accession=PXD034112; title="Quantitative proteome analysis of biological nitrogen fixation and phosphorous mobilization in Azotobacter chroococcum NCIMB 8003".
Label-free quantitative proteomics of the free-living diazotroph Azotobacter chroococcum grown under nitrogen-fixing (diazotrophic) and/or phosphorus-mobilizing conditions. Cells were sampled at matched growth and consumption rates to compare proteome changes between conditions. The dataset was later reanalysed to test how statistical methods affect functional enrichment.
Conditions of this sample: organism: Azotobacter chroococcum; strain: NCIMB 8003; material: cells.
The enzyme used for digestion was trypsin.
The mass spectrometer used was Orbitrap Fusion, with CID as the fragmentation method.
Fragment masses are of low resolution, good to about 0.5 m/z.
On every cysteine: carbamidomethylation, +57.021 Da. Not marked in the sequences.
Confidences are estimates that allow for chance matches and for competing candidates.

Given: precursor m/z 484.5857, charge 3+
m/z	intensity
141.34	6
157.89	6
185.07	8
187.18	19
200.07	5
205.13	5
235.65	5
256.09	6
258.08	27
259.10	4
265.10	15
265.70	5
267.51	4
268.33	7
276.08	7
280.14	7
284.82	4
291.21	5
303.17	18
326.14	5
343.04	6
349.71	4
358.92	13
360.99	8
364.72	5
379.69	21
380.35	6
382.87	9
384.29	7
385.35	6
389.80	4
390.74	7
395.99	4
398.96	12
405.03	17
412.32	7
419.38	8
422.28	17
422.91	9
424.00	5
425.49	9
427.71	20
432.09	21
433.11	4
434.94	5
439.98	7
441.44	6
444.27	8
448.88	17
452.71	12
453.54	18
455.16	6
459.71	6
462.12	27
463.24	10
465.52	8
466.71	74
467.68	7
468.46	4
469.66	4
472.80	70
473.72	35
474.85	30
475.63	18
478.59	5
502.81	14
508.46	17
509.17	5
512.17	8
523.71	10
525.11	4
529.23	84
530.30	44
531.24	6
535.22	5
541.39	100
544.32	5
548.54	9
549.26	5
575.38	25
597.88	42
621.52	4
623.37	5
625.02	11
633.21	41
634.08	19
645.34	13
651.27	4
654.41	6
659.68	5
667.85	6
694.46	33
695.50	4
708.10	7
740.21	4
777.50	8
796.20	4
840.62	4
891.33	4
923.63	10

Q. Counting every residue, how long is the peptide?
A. Its length is 13 residues.

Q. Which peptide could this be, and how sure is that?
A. GEALHGETKPEQR (almost certain)

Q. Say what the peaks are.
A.
541.39 → y9^2
529.23 → y4
472.80 → y8^2
597.88 → y10^2
633.21 → y11^2
694.46 → b7
462.12 → b9^2
258.08 → b3
575.38 → b11^2
432.09 → y3
379.69 → y6^2
187.18 → b2
303.17 → y2
265.10 → y4^2
923.63 → b9
422.91 → y11^3
444.27 → y7^2
695.50 → b7 13C
433.11 → y3 13C

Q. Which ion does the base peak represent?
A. Assignment for m/z 541.39: y9^2, i.e. the last 9 residues (HGETKPEQR), charge 2+.

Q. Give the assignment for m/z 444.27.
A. The peak at m/z 444.27 is assigned to y7^2, which represents the last 7 residues (ETKPEQR), charge 2+.

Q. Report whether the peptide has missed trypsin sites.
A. Zero.

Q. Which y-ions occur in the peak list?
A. y2, y3, y4, y6, y7, y8, y9, y10 and y11.